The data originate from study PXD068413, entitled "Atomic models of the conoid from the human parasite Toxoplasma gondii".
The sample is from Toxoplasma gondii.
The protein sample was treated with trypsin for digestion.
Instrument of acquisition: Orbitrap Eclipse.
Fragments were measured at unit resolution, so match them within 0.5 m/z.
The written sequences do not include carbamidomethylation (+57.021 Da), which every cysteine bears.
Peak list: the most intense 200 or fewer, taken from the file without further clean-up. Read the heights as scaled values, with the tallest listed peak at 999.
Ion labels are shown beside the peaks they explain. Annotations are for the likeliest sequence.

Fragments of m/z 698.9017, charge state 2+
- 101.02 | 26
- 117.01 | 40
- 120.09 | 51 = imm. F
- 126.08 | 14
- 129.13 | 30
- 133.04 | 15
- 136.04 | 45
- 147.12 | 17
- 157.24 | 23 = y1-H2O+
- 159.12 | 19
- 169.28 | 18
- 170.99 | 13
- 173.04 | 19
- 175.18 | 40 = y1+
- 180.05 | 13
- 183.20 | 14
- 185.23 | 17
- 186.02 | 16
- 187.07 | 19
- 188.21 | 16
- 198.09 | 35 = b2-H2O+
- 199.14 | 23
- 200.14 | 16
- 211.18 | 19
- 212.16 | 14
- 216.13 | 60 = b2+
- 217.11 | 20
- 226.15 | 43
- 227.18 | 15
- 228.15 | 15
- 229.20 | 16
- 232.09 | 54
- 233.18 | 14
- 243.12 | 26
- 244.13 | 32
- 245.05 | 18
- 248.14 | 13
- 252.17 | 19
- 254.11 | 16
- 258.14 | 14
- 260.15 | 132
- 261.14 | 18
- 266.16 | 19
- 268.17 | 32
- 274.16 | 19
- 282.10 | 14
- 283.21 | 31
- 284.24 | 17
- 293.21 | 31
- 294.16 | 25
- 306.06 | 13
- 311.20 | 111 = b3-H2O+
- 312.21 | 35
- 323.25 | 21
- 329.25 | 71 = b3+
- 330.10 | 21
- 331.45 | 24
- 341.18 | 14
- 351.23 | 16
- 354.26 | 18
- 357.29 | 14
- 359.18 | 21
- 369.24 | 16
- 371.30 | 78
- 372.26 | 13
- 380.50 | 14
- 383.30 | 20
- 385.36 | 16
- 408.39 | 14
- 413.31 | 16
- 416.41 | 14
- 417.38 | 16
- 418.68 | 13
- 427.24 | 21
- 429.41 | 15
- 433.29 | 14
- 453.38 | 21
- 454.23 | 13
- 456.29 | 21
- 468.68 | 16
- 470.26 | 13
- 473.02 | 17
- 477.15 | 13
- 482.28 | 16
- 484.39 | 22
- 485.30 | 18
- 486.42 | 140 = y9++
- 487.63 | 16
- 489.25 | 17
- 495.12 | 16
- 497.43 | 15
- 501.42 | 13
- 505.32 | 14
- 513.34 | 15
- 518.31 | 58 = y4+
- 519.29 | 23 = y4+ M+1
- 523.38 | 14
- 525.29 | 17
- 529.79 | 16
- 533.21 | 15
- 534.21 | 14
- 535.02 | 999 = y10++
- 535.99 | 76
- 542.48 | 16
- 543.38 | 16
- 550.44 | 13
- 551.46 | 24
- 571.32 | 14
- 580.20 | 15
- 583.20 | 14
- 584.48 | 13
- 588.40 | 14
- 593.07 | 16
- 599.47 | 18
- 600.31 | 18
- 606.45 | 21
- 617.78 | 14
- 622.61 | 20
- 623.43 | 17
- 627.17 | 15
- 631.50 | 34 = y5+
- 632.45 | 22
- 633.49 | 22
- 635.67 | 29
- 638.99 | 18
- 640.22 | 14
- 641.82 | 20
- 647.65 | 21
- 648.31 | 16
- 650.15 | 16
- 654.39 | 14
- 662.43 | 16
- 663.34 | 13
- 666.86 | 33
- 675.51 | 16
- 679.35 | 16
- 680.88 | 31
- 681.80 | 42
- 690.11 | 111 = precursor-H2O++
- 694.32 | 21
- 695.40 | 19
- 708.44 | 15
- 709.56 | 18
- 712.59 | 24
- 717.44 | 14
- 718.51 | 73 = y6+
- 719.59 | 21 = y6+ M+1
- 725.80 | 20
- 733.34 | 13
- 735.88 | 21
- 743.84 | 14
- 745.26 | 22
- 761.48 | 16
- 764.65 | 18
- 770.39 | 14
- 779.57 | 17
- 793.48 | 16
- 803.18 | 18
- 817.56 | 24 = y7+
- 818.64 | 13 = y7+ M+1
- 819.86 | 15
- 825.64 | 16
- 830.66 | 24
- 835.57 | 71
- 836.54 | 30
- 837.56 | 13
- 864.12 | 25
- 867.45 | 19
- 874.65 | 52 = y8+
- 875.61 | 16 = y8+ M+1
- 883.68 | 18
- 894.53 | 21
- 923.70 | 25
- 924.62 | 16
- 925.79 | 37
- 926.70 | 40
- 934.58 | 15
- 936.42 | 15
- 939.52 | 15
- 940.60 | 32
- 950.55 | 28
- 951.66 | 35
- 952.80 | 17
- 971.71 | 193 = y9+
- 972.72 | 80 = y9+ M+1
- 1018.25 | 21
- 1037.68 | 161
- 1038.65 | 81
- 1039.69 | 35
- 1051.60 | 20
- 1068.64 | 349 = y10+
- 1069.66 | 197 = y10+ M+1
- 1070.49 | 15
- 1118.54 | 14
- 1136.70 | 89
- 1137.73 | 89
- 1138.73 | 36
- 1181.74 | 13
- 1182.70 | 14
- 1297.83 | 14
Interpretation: QSLPPGVSLPFVR
Estimated confidence: 99%
PTMs: none
Formula: C65H105N17O17
Mass error: +1.0 ppm
Intensity explained: 41%
Bonds covered: 9 of 12
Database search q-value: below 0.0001
Protein's organism: Toxoplasma gondii
Precursor neutral mass: 1395.789 Da
Order taken from the database: Q1-S2, P10-V12